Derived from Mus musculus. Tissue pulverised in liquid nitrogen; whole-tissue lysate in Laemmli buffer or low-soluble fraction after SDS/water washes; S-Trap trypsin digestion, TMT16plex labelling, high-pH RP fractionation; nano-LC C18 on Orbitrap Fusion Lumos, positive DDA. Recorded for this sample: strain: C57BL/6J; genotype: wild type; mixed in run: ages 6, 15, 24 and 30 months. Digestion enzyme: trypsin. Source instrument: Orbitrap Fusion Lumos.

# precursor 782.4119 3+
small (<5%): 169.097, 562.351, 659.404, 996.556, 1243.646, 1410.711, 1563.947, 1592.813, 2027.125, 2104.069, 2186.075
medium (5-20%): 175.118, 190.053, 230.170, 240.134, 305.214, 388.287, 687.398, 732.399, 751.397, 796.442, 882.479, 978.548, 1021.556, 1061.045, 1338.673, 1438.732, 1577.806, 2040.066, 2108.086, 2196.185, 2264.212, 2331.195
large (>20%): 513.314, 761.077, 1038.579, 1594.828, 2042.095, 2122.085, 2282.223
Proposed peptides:
* [Acetyl]-M[Oxidation]EK[TMTpro]PAASTEPQGSRPALGR (confidence 90%)
PTMs: acetylation on the N-terminus, oxidation on M1 and a TMTpro tag on K3 | Calculated monoisotopic mass: 2344.2130 Da | Mass error: +0.4 ppm | Organism: Mus musculus | Observed mass: 2344.214 Da | Stretches of unproven order: P4-E9, P10-R14, P15-G18
Explained peaks:
y1 175.118
b1 190.053
int PAA 240.134
whole tag 305.214
y5 513.314
int EK[TMTpro]P 659.404
b3-CH4SO 687.398
b3 751.397
prec-CH4SO^3 761.077
y8-NH3 796.442
y10-NH3 1021.556
y10 1038.579
b9-CH4SO 1243.646
y13-NH3 1338.673
y16-NH3 1577.806
y16 1594.828
y17 2027.125